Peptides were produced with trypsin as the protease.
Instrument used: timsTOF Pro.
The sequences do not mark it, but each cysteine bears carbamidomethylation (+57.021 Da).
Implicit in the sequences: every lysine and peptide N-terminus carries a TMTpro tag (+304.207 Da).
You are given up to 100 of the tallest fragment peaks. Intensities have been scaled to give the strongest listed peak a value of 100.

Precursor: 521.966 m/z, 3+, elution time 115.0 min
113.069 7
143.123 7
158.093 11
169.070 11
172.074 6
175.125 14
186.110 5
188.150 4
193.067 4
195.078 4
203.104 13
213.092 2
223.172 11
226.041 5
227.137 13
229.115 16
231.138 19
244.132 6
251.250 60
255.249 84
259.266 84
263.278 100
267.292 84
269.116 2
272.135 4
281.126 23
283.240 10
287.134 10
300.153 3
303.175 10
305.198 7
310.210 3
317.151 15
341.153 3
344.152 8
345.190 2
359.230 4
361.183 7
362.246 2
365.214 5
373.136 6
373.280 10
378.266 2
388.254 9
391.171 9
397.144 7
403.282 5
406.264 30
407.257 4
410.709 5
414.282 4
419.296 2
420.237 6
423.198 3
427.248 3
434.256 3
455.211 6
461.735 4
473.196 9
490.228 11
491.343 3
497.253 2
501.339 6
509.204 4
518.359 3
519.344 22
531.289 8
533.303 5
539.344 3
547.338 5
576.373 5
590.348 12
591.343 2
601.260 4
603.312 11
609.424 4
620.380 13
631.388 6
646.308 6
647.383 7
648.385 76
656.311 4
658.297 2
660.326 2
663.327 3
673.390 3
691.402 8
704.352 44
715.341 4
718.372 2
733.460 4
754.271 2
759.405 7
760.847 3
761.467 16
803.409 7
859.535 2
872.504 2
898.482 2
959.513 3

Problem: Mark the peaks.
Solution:
mz,ion
361.18,y3+ +GER
490.23,y4+ +E
603.31,y5+ +I
704.35,y6+ +T
406.26,b1+ +T
519.34,b2+ +L
648.39,b3+ +E
761.47,b4+ +L
158.09,y1-NH3+
287.13,y2-NH3+
344.15,y3-NH3+
473.20,y4-NH3+
898.48,y8-H2O+
501.34,b2-H2O+
378.27,a1+
491.34,a2+
300.15,int. IEG

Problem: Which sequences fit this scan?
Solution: TLELVTIEGER
ID confidence: 0.99

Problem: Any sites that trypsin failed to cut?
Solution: None were missed.

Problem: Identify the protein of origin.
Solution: Nuclear pore complex protein Nup214 (Nup214, A0A9J7JWP6), residues 416 to 426 (shared; other genes: 1).

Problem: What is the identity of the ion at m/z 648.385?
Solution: The m/z 648.385 peak is b3+, meaning the first 3 residues (TLE), charge 1+.